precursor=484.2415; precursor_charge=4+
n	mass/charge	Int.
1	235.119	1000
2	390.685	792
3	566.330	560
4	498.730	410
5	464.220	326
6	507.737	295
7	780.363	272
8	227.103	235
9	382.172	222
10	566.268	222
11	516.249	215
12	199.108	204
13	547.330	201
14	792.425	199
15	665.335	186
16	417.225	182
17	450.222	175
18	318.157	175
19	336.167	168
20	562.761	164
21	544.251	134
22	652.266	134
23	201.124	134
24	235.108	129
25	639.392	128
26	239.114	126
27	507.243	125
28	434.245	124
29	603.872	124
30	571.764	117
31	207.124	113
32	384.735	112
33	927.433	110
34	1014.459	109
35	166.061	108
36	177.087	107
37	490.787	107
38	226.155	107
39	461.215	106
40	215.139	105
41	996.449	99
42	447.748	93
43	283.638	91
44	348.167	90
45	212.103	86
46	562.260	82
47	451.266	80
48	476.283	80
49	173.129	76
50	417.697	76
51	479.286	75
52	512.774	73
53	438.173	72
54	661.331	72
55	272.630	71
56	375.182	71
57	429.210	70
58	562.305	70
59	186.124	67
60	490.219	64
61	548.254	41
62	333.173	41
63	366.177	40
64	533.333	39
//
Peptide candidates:
* KGQDHVDFSQPEPHTVL | almost certain, 99%
PTMs: none; Explained intensity: 70%; Cleavages seen: 9 of 16; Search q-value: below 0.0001; Protein match: Semaphorin-7A (Sema7a, Q9QUR8); Position in protein: 59-75; Protein's organism: Mus musculus; Stretches of unproven order: K1-G2, Q3-D4, P11-E12, P13-L17
Ion assignments: 566.330 is y5, 792.425 is y7, 186.124 is b2, 429.210 is b4, 566.268 is b5, 283.638 is b5^2+, 665.335 is b6, 333.173 is b6^2+, 780.363 is b7, 390.685 is b7^2+, 927.433 is b8, 464.220 is b8^2+, 1014.459 is b9, 507.737 is b9^2+, 571.764 is b10^2+, 451.266 is y4-H2O, 548.254 is b5-H2O, 382.172 is b7-NH3^2+, 996.449 is b9-H2O, 498.730 is b9-H2O^2+, 562.761 is b10-H2O^2+, 173.129 is int. TV-CO, 199.108 is int. PE-CO, 201.124 is int. TV, 207.124 is int. PH-CO, 227.103 is int. PE, 235.108 is int. FS, 235.119 is int. PH, 239.114 is int. HT, 318.157 is int. PHT-H2O, 336.167 is int. PHT, 438.173 is int. GQDH, 461.215 is int. PEPH, 562.260 is int. PEPHT, 661.331 is int. PEPHTV

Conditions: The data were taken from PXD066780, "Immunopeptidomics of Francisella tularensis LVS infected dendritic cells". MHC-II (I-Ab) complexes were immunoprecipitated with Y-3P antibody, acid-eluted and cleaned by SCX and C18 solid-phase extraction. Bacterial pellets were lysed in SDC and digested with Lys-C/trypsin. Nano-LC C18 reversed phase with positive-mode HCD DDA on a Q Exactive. The experiment did not involve protease digestion of the sample. The spectra were recorded on Q Exactive.